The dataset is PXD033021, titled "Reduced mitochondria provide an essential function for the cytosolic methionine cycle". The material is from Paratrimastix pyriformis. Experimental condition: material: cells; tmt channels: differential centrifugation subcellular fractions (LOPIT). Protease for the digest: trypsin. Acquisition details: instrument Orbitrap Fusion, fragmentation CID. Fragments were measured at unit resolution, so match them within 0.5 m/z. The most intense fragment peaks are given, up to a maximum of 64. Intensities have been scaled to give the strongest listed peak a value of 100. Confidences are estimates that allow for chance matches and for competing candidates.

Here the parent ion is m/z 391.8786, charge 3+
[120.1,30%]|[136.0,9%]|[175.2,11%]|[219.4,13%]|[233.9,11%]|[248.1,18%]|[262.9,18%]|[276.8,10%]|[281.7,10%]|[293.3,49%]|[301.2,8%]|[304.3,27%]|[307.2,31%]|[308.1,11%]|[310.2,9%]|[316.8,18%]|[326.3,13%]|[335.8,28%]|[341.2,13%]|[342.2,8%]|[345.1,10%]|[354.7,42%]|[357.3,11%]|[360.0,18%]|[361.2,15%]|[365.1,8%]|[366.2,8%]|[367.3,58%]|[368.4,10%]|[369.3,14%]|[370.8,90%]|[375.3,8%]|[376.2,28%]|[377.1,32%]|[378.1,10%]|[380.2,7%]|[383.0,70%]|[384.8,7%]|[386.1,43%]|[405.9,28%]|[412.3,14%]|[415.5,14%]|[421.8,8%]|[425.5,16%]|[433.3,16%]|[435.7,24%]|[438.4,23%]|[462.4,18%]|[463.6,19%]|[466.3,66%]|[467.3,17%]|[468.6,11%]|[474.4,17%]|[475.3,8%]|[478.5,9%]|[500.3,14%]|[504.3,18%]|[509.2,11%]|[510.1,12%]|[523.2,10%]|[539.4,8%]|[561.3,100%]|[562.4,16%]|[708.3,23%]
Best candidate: (+229.16)-HVFGAEER
Reliability: 99%
Monoisotopic mass: 1172.6141 Da
Intensity explained: 43%
Bonds covered: 7 of 7
Measured neutral mass: 1172.614 Da
Stretches of unproven order: none
Annotated peaks: {"y1": 175.2, "y3": 433.3, "y4": 504.3, "y5": 561.3, "y6": 708.3, "y6++": 354.7, "b1": 367.3, "b2": 466.3, "b2++": 233.9, "b3++": 307.2, "b4++": 335.8, "b6++": 435.7, "b7++": 500.3, "a2": 438.4, "precursor-H2O+++": 386.1, "immonium F": 120.1, "b1 isotope": 368.4, "b2 isotope": 467.3, "y5 isotope": 562.4}